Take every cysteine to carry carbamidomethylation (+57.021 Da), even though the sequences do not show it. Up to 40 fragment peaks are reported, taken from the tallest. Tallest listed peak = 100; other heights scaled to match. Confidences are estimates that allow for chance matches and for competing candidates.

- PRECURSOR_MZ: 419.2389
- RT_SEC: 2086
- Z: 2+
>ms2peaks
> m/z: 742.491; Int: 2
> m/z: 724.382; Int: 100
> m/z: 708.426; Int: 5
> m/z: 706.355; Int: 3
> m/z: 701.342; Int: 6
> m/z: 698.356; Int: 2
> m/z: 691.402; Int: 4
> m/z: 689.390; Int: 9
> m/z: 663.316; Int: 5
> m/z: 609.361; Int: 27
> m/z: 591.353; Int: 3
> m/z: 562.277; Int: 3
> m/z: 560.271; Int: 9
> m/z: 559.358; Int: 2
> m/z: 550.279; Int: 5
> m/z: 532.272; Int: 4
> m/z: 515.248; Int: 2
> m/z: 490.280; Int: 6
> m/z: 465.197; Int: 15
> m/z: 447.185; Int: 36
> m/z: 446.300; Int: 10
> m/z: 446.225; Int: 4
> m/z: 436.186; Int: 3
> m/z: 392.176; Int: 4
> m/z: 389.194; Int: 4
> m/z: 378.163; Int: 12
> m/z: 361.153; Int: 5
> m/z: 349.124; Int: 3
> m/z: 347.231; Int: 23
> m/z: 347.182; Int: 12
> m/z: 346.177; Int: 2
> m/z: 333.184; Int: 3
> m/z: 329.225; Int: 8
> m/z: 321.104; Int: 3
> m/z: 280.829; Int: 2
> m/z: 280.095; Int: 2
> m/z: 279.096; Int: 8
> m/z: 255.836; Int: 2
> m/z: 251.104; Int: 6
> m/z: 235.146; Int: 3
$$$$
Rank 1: IDYVSIK, high
PTMs: none; Precursor error: -1.3 ppm; Matched intensity: 59%; Bonds covered: 4 of 6; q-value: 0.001; Observed mass: 836.463 Da
Annotation:
347.231: y3
446.300: y4
609.361: y5
724.382: y6
392.176: b3
591.353: y5-18
560.271: b5-18
251.104: DY-28 internal
279.096: DY internal
378.163: DYV internal
465.197: DYVS internal

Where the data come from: Digestion enzyme: trypsin. The measurements were made on timsTOF Pro.